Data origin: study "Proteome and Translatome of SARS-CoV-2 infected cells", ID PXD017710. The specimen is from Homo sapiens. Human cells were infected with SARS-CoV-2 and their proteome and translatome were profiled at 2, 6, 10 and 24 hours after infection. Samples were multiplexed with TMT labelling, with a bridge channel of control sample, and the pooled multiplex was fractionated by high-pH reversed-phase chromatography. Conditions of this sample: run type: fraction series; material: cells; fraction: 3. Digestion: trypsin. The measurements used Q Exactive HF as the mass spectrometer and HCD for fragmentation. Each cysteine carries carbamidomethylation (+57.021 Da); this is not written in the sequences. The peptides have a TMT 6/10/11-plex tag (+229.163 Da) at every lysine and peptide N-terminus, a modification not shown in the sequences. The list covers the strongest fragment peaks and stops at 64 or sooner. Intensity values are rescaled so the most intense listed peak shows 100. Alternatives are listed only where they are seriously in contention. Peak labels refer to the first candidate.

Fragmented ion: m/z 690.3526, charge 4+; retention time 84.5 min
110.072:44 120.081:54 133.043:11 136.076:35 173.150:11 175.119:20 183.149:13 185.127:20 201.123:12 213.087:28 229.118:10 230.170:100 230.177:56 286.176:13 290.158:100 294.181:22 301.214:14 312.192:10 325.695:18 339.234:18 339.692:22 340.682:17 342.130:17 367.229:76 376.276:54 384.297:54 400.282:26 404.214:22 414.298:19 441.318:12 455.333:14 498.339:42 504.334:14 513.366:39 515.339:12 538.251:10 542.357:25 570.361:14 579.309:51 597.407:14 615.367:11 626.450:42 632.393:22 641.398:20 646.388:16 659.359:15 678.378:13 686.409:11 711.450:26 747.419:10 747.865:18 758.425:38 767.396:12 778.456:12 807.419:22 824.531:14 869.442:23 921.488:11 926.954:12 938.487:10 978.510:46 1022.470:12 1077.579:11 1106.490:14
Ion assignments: 376.28 [y1], 504.33 [y2], 632.39 [y3], 747.42 [y4], 659.36 [y8(2+)], 767.40 [y10(2+)], 869.44 [y12(2+)], 926.95 [y13(2+)], 367.23 [b1], 579.31 [b3], 290.16 [b3(2+)], 678.38 [b4], 339.69 [b4(2+)], 807.42 [b5], 404.21 [b5(2+)], 615.37 [y3-NH3], 339.23 [a1], 110.07 [immonium H], 120.08 [immonium F], 230.17 [cleaved tag]
Match: HPDVEVDGFSELRWDDQQK, near certain, 99%
Modified residues: only the fixed ones
Elemental formula: C116[13C]8H186N30[15N]2O39
Precursor mass error: +1.8 ppm
Bonds covered: 12 of 18
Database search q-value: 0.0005
From protein: Poly [ADP-ribose] polymerase 1 (PARP1, P09874)
Residues whose order the peaks leave open: P2-D3, G8-F9, S10-E11, L12-D15